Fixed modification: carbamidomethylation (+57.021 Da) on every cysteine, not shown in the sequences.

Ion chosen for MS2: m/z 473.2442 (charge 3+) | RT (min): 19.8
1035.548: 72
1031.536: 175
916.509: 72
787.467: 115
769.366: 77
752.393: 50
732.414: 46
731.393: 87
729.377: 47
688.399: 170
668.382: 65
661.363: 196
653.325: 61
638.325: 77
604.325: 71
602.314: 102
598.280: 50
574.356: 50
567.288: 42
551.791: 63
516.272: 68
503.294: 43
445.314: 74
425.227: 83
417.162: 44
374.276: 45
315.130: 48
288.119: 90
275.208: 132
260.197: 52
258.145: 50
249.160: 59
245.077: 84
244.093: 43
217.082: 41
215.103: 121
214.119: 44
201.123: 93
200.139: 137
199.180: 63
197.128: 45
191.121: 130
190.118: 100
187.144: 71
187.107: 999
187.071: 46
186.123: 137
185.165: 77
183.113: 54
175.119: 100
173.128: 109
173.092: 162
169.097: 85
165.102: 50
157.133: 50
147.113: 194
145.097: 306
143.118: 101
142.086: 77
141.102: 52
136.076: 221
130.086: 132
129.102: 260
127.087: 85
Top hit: DVTADEVNEAVKK
How sure: firm
Next best: nothing close
Mods: none
Elemental formula: C59H100N16O24
What each peak is: y1 (147.113), y2 (275.208), y3 (374.276), y4 (445.314), y5 (574.356), y6 (688.399), y7 (787.467), y8 (916.509), y9 (1031.536), y9^2+ (516.272), y10^2+ (551.791), y11^2+ (602.314), b2 (215.103), y1-H2O (129.102), y1-NH3 (130.086), a2 (187.107), internal TAD (288.119), internal NEA (315.130), internal TADE (417.162)

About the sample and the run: The digesting enzyme was trypsin. Acquisition details: instrument Orbitrap Fusion, fragmentation HCD.